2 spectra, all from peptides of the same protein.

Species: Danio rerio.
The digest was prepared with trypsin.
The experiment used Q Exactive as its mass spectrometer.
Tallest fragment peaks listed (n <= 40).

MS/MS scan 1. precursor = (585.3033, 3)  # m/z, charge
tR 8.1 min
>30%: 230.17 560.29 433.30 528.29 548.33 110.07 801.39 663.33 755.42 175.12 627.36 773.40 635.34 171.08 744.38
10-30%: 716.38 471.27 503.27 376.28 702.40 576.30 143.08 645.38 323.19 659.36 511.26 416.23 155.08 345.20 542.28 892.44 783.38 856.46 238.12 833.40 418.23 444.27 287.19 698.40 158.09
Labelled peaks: 175.12 = y1; 471.27 = y5; 528.29 = y6; 627.36 = y7; 698.40 = y8; 755.42 = y9; 856.46 = y10; 287.19 = b1; 416.23 = b2; 503.27 = b3; 560.29 = b4; 801.39 = b7; 158.09 = y1-NH3; 511.26 = y6-NH3; 542.28 = b4-H2O; 783.38 = b7-H2O; 773.40 = a7; 155.08 = internal GP; 230.17 = intact tag
Peptide call: (+229.16)-GESGPSGPTGAVGPAGAR, probability 99%

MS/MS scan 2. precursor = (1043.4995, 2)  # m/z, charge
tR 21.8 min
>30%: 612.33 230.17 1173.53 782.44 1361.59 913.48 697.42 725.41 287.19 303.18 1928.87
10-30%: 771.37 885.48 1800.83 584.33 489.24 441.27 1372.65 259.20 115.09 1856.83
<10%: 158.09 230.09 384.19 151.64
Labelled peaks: 303.18 = y3; 489.24 = y5; 771.37 = y8; 1173.53 = y12; 1361.59 = y14; 287.19 = b1; 441.27 = b3; 612.33 = b5; 725.41 = b6; 782.44 = b7; 913.48 = b8; 1372.65 = b13; 158.09 = y1-NH3; 259.20 = a1; 584.33 = a5; 697.42 = a6; 885.48 = a8; 384.19 = internal TGPQ; 230.17 = intact tag
Peptide call: (+229.16)-GPGGNIGMPGM(+15.99)TGPQGEAGR, probability 95%

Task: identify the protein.
Collagen alpha-2(I) chain isoform X1 (col1a2, Q6IQX2).

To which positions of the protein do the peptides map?
GPGGNIGMPGMTGPQGEAGR (897-916), GESGPSGPTGAVGPAGAR (969-986).

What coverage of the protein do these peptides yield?
38 of 1352 residues, which is 3%.